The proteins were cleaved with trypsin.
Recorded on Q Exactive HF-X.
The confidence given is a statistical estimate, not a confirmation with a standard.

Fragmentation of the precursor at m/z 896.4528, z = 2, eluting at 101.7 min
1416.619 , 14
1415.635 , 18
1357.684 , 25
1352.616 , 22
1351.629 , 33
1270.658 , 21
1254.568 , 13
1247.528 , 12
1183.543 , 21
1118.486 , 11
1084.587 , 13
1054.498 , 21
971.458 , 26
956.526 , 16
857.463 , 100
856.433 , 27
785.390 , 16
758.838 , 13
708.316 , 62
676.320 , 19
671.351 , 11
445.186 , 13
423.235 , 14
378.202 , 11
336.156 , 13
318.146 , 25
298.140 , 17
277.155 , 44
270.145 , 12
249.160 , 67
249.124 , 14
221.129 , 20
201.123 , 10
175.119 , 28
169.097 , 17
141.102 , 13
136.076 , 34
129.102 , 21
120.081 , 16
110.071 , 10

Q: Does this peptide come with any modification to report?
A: Yes. The peptide carries the following: carbamidomethylation on C13.

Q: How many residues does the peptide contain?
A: Residue count: 16.

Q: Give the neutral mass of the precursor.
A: 1790.891 Da = 2 × (m/z − 1.00728).

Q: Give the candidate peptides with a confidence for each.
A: TFSVSGEQVPLQC[Carbamidomethyl]LAR, probability 99%

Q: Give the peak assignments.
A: imm F 120.081, y1 175.119, a2 221.129, b2 249.124, b3-18 318.146, b3 336.156, b7 708.316, y7 857.463, y8 956.526, y9 1084.587, y11 1270.658, y12 1357.684, b13-18 1415.635, b13-17 1416.619
Probably mixed in: YITPAEM[Oxidation]DANTFFTR [z=2] - b2 277.155, b3 378.202, y3 423.235, y5 671.351, y6 785.390, y7 856.433, y8 971.458, y9 1118.486, y10 1247.528